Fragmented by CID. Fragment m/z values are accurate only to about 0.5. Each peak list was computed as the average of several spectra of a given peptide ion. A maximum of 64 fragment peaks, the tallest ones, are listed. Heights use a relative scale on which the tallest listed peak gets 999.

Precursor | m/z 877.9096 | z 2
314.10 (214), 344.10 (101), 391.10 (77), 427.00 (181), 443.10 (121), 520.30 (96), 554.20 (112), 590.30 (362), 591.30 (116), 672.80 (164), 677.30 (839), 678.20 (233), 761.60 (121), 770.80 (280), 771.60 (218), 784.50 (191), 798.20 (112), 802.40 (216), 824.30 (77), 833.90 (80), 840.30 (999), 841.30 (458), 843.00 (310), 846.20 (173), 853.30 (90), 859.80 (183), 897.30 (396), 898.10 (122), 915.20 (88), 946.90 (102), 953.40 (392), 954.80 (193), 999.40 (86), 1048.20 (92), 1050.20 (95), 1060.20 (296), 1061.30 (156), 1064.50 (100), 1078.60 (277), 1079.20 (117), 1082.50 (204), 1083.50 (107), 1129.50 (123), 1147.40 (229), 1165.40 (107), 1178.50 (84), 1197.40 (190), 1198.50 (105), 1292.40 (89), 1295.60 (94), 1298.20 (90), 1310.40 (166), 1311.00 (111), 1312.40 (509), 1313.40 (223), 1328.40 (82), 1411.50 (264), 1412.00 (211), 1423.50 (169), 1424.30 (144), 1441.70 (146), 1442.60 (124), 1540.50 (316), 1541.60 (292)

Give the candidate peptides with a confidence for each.
TIEVDDELYSYIASH
Confidence in the match: confident

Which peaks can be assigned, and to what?
314.10 [y3]; 427.00 [y4]; 590.30 [y5]; 677.30 [y6]; 840.30 [y7]; 953.40 [y8]; 1082.50 [y9]; 1197.40 [y10]; 1312.40 [y11]; 1411.50 [y12]; 1540.50 [y13]; 770.80 [y13++]; 344.10 [b3]; 443.10 [b4]; 802.40 [b7]; 915.20 [b8]; 1078.60 [b9]; 1165.40 [b10]; 1328.40 [b11]; 1441.70 [b12]; 1064.50 [y9-H2O]; 897.30 [b8-H2O]; 1147.40 [b10-H2O]; 1310.40 [b11-H2O]; 1423.50 [b12-H2O]; 591.30 [y5 isotope]; 678.20 [y6 isotope]; 841.30 [y7 isotope]; 1083.50 [y9 isotope]; 1198.50 [y10 isotope]; 1313.40 [y11 isotope]; 1424.30 [b12-H2O isotope]; 1442.60 [b12 isotope]; 1541.60 [y13 isotope]

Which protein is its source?
Negative modulator of initiation of replication (seqA, P0AFY8), residues 3 to 17.